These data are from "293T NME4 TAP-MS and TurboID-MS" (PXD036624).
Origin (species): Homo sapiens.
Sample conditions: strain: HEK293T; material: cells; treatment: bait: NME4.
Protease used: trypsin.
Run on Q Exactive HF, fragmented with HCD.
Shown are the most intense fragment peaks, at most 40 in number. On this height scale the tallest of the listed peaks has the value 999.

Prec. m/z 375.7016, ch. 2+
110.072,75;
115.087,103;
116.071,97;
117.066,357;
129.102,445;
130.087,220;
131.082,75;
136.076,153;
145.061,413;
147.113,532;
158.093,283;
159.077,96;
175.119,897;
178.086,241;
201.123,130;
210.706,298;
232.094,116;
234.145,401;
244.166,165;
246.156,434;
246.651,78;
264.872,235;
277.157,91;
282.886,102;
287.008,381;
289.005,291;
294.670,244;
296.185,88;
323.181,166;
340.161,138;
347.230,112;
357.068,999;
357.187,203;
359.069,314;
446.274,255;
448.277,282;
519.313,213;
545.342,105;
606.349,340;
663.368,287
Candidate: SGSATLSK, near certain
Modifications: none | Formula: C30H55N9O13 | Theoretical neutral mass: 749.3919 Da | Precursor mass error: -4.4 ppm | Matched intensity: 39% | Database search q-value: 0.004 | Species: Homo sapiens
Interpreted peaks: y1 (147.113), y1-H2O (129.102), b2 (145.061), y2 (234.145), a2 (117.066), y6 (606.349), y7 (663.368), y4 (448.277), y6-H2O²⁺ (294.670), y1-NH3 (130.087), y5 (519.313), y7-H2O²⁺ (323.181), b3 (232.094), y3 (347.230)